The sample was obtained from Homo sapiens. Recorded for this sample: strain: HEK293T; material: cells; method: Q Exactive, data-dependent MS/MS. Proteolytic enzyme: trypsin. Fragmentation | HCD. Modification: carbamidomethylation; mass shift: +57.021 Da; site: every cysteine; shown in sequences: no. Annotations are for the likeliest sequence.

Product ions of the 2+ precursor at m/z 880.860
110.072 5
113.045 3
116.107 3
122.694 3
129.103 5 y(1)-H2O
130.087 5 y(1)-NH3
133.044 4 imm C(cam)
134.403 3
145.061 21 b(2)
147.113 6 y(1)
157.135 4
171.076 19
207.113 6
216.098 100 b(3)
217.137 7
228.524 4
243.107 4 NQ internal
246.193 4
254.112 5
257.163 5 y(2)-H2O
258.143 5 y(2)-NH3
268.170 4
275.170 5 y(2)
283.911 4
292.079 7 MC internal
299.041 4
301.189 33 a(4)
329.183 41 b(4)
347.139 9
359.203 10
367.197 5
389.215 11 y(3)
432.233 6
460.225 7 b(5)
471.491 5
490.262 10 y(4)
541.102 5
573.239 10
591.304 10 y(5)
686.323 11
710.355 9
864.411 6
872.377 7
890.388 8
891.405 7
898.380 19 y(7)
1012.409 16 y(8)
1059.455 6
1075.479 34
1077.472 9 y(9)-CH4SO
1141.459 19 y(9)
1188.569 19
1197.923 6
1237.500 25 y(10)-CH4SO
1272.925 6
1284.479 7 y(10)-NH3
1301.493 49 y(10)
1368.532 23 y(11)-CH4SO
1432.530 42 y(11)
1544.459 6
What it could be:
  SGAIMCENCM[+15.9949]TTNQK 99%
Modified residues: oxidation on M10 | Theoretical neutral mass: 1759.6998 Da | Neutral mass: 1759.705 Da | Order taken from the database: S1-G2, C9-M10